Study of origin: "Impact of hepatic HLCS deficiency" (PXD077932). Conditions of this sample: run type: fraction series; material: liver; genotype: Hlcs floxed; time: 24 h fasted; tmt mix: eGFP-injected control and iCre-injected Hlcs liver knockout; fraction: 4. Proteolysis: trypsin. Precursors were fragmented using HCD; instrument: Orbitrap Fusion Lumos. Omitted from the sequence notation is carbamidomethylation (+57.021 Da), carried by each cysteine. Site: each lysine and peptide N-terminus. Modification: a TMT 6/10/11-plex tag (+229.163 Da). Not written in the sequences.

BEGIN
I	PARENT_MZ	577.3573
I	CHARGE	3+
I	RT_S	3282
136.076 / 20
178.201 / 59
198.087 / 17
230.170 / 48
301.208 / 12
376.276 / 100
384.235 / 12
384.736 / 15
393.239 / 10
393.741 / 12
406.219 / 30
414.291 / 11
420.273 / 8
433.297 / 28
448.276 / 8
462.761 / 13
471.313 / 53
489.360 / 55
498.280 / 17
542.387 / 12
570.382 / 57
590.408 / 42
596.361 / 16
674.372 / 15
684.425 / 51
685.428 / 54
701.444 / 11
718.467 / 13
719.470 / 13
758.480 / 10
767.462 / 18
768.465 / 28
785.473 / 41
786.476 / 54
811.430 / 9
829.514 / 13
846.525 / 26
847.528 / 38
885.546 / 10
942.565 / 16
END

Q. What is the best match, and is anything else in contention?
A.
#1 ALGVNTVGAQTLK - 0.99

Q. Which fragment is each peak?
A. 376.28 y1, 570.38 b4, 489.36 y2, 471.31 b3, 684.43 b5, 230.17 intact tag, 590.41 y3, 785.47 b6, 846.53 y6, 767.46 b6-H2O, 718.47 y4, 301.21 b1, 542.39 a4, 414.29 b2, 701.44 y4-NH3

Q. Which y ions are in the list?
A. y1, y2, y3, y4 and y6.